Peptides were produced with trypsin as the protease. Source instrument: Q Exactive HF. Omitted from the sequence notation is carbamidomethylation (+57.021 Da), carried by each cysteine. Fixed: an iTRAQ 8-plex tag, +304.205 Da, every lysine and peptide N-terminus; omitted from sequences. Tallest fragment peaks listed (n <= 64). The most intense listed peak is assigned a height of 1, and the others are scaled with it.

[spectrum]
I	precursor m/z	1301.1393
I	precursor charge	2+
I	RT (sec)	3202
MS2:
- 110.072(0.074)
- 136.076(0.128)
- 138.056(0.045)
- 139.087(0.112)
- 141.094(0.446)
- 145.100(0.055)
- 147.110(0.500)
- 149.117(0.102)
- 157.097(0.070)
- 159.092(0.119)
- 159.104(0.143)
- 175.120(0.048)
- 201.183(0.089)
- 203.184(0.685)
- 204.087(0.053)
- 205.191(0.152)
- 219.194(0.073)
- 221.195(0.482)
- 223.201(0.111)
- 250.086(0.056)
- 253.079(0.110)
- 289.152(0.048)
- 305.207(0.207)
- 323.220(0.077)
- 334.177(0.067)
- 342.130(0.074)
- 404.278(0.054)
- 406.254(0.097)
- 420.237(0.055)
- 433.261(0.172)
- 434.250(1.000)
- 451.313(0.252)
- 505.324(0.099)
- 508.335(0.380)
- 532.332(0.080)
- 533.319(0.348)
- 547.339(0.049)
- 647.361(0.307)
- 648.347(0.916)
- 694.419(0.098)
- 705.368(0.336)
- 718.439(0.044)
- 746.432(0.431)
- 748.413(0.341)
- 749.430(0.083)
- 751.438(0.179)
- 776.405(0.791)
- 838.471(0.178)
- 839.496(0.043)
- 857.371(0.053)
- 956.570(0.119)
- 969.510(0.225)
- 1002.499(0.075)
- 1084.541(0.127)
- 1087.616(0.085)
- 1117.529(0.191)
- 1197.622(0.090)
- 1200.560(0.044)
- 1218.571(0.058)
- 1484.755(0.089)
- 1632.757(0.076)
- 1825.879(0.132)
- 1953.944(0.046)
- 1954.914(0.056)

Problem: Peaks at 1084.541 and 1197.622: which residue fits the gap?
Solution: Peak-to-peak difference 113.081; matches leucine or isoleucine (L/I), residue mass 113.084.

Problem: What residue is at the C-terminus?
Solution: K, that is, lysine.

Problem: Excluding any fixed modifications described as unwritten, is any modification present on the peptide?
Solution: Modifications to report: none.

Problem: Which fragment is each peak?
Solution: 451.313 = y1 +K, 508.335 = y2 +G, 694.419 = y3 +W, 751.438 = y4 +G, 838.471 = y5 +S, 969.510 = y6 +M, 1084.541 = y7 +D, 1197.622 = y8 +L, 1484.755 = y10 +TW, 1825.879 = y13 +PED, 1953.944 = y15 +GA, 434.250 = b1 +E, 533.319 = b2 +V, 648.347 = b3 +D, 705.368 = b4 +G, 776.405 = b5 +A, 1002.499 = b7 +PE, 1117.529 = b8 +D, 1218.571 = b9 +T, 1632.757 = b12 +WLD, 1200.560 = b9-H2O, 406.254 = a1, 505.324 = a2, 748.413 = a5, 342.130 = internal PED, 159.092 = W immonium

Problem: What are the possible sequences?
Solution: EVDGAPEDTWLDMSGWGK
Confidence: 0.99

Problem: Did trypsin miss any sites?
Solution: Missed sites: 0.

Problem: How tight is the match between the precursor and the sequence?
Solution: Theory gives m/z 1301.1412; the error is then -1.5 ppm.

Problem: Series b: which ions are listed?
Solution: b1, b2, b3, b4, b5, b7, b8, b9 and b12.

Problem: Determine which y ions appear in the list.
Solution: y1, y2, y3, y4, y5, y6, y7, y8, y10, y13 and y15.